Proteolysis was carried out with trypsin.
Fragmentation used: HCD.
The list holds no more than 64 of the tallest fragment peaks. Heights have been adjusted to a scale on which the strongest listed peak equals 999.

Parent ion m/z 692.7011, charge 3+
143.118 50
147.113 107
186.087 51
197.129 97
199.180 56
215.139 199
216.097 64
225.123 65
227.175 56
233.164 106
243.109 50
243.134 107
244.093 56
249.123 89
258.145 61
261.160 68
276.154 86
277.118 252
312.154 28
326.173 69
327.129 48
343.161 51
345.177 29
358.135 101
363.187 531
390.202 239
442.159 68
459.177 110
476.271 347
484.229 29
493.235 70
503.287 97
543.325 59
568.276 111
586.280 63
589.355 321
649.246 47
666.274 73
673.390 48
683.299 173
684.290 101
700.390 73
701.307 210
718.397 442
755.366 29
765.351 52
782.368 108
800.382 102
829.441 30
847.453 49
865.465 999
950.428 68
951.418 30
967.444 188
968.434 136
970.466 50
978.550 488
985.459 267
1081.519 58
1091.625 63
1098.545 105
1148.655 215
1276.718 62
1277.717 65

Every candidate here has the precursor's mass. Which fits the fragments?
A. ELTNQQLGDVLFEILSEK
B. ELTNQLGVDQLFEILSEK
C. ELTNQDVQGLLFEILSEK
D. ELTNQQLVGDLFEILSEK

Answer: C
Matched fragment ions of the b and y series: 11 for A, 12 for B, 17 for C and 11 for D.

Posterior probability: 99%
Peaks accounted for:
865.465: y7
363.187: y3
978.550: y8
718.397: y6
476.271: y4
589.355: y5
985.459: b9
277.118: FE internal
390.202: LFE internal
1148.655: y10
701.307: b6
215.139: a2
967.444: b9-H2O
683.299: b6-H2O
968.434: b9-NH3
568.276: b5-H2O
782.368: b7-H2O
243.134: b2
147.113: y1
233.164: LF-CO internal
1098.545: b10
800.382: b7
358.135: NQD internal
684.290: b6-NH3
503.287: LLFE internal
249.123: FE-CO internal
276.154: y2
700.390: y6-H2O
326.173: b3-H2O
261.160: LF internal
1277.717: y11 isotope
225.123: b2-H2O
216.097: TN internal
586.280: b5
1091.625: y9
1276.718: y11
258.145: y2-H2O
1081.519: b10-NH3
199.180: LL-CO internal
227.175: LL internal
244.093: QD internal
343.161: QDV internal
186.087: QG internal
243.109: NQ internal
847.453: y7-H2O
345.177: y3-H2O